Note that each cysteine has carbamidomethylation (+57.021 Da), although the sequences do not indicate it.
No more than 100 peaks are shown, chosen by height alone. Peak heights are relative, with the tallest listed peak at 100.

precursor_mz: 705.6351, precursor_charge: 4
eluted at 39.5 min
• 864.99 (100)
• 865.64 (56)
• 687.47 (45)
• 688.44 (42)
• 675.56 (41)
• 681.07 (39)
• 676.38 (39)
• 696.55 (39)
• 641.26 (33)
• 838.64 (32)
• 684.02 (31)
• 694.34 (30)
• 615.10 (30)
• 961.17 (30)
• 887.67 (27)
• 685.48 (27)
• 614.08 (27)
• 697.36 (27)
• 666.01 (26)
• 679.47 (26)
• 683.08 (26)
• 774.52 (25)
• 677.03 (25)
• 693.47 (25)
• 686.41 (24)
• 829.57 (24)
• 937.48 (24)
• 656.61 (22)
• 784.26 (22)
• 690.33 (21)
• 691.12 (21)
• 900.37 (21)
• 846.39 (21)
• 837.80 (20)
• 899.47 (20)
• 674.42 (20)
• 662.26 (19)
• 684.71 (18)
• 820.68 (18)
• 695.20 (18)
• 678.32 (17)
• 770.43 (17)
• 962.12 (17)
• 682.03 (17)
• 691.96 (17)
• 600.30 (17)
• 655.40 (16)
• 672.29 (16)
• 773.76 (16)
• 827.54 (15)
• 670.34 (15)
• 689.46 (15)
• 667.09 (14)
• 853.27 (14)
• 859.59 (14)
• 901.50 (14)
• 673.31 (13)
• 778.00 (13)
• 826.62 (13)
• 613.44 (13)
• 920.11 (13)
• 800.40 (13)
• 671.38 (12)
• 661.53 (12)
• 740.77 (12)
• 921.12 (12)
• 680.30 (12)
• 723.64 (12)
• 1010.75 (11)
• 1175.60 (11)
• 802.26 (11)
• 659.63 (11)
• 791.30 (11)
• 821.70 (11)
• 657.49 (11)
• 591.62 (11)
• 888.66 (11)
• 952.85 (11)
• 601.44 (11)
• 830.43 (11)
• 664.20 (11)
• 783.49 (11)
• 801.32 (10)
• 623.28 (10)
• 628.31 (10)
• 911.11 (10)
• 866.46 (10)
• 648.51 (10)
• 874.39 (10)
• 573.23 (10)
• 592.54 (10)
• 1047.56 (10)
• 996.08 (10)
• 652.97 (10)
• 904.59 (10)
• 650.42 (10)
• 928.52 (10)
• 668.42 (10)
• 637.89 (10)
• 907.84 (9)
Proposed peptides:
1. VKNEESLVFVQTDKPIYKPEQTVK (prob. 0.99)
Molecular formula: C128H207N31O40
Calculated mass: 2818.5117 Da
Source protein: Alpha-2-macroglobulin (A2M, Q7SIH1)
Location: 122-145
Species: Bos taurus
Measured neutral mass: 2818.511 Da
Peptide ends: one end was not made by the enzyme
Order not shown by the fragments: V1-K2, N3-E5, V10-T12, D13-Y17, K18-K24
Fragment matches: 829.57 = y7, 723.64 = y12++, 887.67 = y15++, 961.17 = y16++, 641.26 = y16+++, 1010.75 = y17++, 864.99 = y22+++, 600.30 = b5, 687.47 = b6, 800.40 = b7, 899.47 = b8, 996.08 = b17++, 830.43 = y7 iso1

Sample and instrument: The origin of the sample is Mus musculus. The sample was digested using trypsin. Instrument: Orbitrap Fusion ETD. Low-resolution MS/MS; allow 0.5 m/z on fragment masses.